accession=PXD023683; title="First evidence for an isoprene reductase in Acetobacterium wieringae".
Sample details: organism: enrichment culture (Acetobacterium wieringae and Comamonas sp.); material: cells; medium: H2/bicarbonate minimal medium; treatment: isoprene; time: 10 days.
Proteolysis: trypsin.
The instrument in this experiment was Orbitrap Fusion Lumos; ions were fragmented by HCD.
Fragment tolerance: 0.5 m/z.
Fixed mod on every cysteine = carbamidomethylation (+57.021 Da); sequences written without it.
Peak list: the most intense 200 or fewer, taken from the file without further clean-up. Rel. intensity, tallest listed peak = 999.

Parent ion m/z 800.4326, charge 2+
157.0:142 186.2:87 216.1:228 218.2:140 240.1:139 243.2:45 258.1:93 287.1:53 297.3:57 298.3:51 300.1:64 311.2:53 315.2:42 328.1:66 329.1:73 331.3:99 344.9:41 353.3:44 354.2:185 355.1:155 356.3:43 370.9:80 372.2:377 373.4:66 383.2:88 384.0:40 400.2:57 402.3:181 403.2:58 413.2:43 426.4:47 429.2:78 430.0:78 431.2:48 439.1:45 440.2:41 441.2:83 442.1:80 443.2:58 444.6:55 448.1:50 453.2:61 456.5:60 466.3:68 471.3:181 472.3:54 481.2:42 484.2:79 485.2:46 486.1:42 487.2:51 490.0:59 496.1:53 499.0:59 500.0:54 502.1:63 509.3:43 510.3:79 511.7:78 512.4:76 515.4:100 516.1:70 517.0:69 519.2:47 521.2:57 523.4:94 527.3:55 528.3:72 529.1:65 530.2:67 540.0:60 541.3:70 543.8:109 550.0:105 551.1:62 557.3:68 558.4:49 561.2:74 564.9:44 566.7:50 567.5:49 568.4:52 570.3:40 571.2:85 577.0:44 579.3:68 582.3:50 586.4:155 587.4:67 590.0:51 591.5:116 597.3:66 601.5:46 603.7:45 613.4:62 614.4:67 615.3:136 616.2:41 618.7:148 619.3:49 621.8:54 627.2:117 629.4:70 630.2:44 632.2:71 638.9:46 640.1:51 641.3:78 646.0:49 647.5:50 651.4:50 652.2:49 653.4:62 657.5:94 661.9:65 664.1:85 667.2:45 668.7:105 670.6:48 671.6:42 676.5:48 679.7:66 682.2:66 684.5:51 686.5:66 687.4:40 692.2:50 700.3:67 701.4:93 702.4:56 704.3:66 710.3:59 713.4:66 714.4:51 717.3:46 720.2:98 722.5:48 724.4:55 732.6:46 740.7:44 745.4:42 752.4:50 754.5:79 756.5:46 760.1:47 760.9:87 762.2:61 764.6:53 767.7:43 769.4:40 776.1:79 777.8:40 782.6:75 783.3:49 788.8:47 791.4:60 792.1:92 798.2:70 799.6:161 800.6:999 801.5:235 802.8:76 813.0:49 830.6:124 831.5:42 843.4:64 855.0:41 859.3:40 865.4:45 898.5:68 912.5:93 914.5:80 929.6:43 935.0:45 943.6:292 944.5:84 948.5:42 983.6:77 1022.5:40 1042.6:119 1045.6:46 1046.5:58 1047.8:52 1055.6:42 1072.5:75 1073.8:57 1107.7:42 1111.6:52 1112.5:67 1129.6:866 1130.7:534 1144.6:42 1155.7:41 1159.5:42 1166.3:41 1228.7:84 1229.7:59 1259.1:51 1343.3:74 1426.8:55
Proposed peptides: {"[Carbamyl]-ITNVGELEDALALAK": "good"}
Elemental formula: C69H118N18O25
Theoretical neutral mass: 1598.8516 Da
Error: -0.6 ppm
Share of listed intensity explained: 29%
Bonds covered: 13 of 14
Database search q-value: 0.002
Observed mass: 1598.851 Da
Order not fixed by the main ion series: A14-K15
Peak annotations:
- 157.0: b1
- 218.2: y2
- 240.1: b2-H2O
- 258.1: b2
- 331.3: y3
- 354.2: b3-H2O
- 372.2: b3
- 373.4: b3 iso1
- 402.3: y4
- 403.2: y4 iso1
- 453.2: b4-H2O
- 471.3: b4
- 510.3: b5-H2O
- 515.4: y5
- 528.3: b5
- 568.4: y6-H2O
- 586.4: y6
- 587.4: y6 iso1
- 629.4: a6
- 701.4: y7
- 702.4: y7 iso1
- 752.4: b7-H2O
- 830.6: y8
- 831.5: y8 iso1
- 943.6: y9
- 944.5: y9 iso1
- 1055.6: y10-NH3
- 1072.5: y10
- 1111.6: y11-H2O
- 1129.6: y11
- 1130.7: y11 iso1
- 1228.7: y12
- 1229.7: y12 iso1
- 1426.8: y14-NH3